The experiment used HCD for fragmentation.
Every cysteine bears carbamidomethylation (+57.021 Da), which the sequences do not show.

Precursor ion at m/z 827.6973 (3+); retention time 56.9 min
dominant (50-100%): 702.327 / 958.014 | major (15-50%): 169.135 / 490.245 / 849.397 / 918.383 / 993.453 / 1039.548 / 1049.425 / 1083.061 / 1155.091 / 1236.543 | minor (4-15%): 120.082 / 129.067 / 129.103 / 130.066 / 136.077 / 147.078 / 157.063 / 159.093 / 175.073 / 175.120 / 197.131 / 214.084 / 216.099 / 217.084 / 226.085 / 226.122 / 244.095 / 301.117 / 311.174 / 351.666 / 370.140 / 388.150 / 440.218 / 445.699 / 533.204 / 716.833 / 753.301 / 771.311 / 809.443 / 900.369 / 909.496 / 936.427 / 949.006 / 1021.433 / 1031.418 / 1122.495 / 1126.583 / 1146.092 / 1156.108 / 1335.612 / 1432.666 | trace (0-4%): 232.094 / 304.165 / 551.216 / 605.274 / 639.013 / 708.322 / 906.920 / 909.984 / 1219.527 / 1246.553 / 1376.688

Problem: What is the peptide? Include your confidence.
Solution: GSHSESWFMPVNEGSFPDWER, probability 98%

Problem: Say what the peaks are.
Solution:
120.082 immonium F
159.093 immonium W
169.135 int(PV-CO)
175.120 y1
197.131 int(PV)
216.099 int(NE-CO)
217.084 int(SE)
226.085 int(NE-H2O)
244.095 int(NE)
301.117 int(NEG)
304.165 y2
311.174 int(PVN)
351.666 y5^2
388.150 int(NEGS)
440.218 int(PVNE)
490.245 y3
605.274 y4
702.327 y5
708.322 y12-NH3^2
716.833 y12^2
753.301 b7-H2O
771.311 b7
849.397 y6
900.369 b8-H2O
918.383 b8
936.427 y7
993.453 y8
1021.433 a9
1031.418 b9-H2O
1049.425 b9
1122.495 y9
1236.543 y10
1335.612 y11
1432.666 y12

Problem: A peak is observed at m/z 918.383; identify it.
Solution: Ion b8 is the peak at m/z 918.383: the first 8 residues (GSHSESWF), charge 1+.